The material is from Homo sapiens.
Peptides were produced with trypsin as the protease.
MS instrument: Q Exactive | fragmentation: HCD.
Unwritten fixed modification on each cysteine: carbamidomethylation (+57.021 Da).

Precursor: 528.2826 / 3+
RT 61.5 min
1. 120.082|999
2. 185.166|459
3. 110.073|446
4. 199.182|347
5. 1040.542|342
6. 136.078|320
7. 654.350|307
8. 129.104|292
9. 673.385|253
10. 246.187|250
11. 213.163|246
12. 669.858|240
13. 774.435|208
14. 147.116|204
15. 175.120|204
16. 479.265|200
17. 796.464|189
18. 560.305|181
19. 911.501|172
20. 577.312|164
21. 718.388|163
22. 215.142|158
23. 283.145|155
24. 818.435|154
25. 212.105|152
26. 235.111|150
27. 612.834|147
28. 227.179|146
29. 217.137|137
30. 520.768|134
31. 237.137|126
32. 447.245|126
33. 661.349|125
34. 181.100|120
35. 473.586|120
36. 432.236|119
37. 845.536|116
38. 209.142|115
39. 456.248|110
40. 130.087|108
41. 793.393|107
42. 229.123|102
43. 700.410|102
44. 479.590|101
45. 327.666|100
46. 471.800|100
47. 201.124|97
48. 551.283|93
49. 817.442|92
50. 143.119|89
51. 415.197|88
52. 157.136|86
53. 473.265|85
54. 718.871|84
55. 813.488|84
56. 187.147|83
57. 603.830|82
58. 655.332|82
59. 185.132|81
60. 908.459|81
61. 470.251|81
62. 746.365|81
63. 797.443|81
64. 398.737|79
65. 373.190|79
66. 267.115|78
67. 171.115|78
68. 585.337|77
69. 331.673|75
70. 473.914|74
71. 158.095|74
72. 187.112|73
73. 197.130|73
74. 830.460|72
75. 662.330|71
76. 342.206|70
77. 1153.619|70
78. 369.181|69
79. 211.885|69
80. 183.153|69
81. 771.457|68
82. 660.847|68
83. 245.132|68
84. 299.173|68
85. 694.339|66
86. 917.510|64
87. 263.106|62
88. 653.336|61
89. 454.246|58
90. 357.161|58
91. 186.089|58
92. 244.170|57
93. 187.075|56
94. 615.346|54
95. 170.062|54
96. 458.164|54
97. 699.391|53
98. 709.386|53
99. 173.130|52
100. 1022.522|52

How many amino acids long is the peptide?
13 residues long.

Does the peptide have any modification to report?
Modifications to report: none.

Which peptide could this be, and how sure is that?
- FPNAIEHTLQWAR: 99%

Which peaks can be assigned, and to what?
  110.073 immonium H
  120.082 immonium F
  158.095 y1-NH3+
  175.120 y1+
  217.137 a2+
  245.132 b2+
  283.145 internal-PNA
  299.173 internal-NAI
  432.236 y3+
  447.245 y7-H2O++
  456.248 y7++
  520.768 y8++
  560.305 y4+
  577.312 y9++
  603.830 y10-H2O++
  612.834 y10++
  660.847 y11-H2O++
  661.349 y11-NH3++
  662.330 internal-PNAIEH
  669.858 y11++
  673.385 y5+
  709.386 y12-H2O++
  718.388 y12++
  774.435 y6+
  911.501 y7+
  1022.522 y8-H2O+
  1040.542 y8+
  1153.619 y9+

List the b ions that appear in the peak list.
b2.